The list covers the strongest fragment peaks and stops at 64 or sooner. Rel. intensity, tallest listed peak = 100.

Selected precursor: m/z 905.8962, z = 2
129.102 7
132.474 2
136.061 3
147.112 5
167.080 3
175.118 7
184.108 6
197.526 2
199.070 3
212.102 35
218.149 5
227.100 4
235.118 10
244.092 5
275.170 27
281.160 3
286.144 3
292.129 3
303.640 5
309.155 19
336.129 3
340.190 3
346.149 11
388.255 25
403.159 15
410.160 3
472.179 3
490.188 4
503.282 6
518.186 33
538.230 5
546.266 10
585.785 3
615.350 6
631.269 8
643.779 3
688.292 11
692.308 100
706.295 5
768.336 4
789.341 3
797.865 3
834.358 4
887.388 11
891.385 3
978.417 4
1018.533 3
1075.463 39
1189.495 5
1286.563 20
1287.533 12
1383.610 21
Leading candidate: ESPNPPNPSGQ(+0.98)C(+57.02)PIC(+57.02)R - 0.35
Fragment annotation: 175.118 is y1; 184.108 is internal-PN-CO; 199.070 is b2-H2O; 212.102 is internal-PN; 286.144 is a3; 309.155 is internal-PNP; 410.160 is b4-H2O; 538.230 is y9 2+; 643.779 is y11 2+; 688.292 is y5-NH3; 692.308 is y12 2+; 789.341 is y14-NH3 2+; 797.865 is y14 2+; 834.358 is y6; 891.385 is y7; 978.417 is y8; 1075.463 is y9; 1189.495 is y10; 1286.563 is y11; 1383.610 is y12

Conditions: Organisms in this study: Caenorhabditis elegans and Homo sapiens. The protease here was trypsin. Recorded with HCD fragmentation (instrument: Q Exactive HF).